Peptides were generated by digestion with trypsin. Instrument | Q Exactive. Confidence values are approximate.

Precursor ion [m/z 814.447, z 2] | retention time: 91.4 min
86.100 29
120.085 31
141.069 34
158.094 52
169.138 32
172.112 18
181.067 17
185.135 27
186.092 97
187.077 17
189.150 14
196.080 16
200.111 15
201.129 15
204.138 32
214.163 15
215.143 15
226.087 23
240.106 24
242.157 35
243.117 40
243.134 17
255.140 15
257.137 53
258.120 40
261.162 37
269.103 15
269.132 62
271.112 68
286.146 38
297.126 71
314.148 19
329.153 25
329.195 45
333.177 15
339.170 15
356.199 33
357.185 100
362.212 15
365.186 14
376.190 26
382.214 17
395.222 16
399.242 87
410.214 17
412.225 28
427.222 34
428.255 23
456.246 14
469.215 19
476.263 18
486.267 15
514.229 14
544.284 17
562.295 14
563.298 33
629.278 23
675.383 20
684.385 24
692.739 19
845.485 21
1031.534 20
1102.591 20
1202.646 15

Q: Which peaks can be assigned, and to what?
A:
mz,ion
204.138,y2
261.162,y3
376.190,y4
562.295,y6
675.383,y7
845.485,y9
1102.591,y12
186.092,b2
314.148,b4
544.284,y6-H2O
240.106,b3-NH3
297.126,b4-NH3
410.214,b5-NH3
158.094,a2
242.157,internal-AGI
243.117,internal-NAG
286.146,internal-VAD
329.153,internal-VDGG
356.199,internal-NAGI
357.185,internal-VADA
86.100,Imm-L/I

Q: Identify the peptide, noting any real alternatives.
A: ANAGIVADAVALSVDGGK
Confidence: firm, 99%